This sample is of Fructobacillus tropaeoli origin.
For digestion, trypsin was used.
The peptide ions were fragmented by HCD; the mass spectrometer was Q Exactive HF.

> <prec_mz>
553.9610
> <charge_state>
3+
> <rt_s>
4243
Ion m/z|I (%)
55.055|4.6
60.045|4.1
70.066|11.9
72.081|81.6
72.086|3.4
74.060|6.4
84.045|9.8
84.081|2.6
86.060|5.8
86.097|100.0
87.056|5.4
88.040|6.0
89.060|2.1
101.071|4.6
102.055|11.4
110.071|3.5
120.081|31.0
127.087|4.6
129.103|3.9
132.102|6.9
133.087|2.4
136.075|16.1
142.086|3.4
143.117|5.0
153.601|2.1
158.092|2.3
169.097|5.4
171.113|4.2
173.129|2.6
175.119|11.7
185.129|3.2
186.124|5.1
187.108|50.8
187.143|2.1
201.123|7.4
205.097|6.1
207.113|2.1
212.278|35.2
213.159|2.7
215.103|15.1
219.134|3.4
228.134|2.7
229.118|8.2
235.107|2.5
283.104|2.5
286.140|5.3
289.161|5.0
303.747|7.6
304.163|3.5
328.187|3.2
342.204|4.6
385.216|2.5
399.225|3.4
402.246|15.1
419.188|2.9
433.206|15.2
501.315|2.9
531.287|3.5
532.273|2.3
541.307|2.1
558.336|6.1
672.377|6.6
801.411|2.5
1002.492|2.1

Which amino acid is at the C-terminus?
R, arginine.

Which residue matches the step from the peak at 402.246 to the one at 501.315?
A gap of 99.069 fits valine (V), residue mass 99.068.

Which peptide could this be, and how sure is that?
DVFGLDIVENGVLNR
Confidence in the match: 0.99
Competing matches: none in contention

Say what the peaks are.
| m/z | ion |
|---|---|
| 175.119 | y1 +R |
| 289.161 | y2 +N |
| 402.246 | y3 +L |
| 501.315 | y4 +V |
| 558.336 | y5 +G |
| 672.377 | y6 +N |
| 801.411 | y7 +E |
| 215.103 | b2 +DV |
| 419.188 | b4 +FG |
| 532.273 | b5 +L |
| 158.092 | y1-NH3 |
| 385.216 | y3-NH3 |
| 541.307 | y5-NH3 |
| 88.040 | a1 |
| 187.108 | a2 |
| 143.117 | int(GL-CO) |
| 171.113 | int(GL) |
| 201.123 | int(LD-CO) |
| 205.097 | int(FG) |
| 213.159 | int(IV) |
| 228.134 | int(LN) |
| 229.118 | int(LD) |
| 286.140 | int(GLD) |
| 304.163 | int(VFG) |
| 328.187 | int(DIV) |
| 342.204 | int(LDI) |
| 399.225 | int(GLDI) |
| 433.206 | int(FGLD) |
| 72.081 | immonium V |
| 84.045 | immonium E-H2O |
| 86.097 | immonium L/I |
| 87.056 | immonium N |
| 102.055 | immonium E |
| 120.081 | immonium F |

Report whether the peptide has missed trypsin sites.
None present.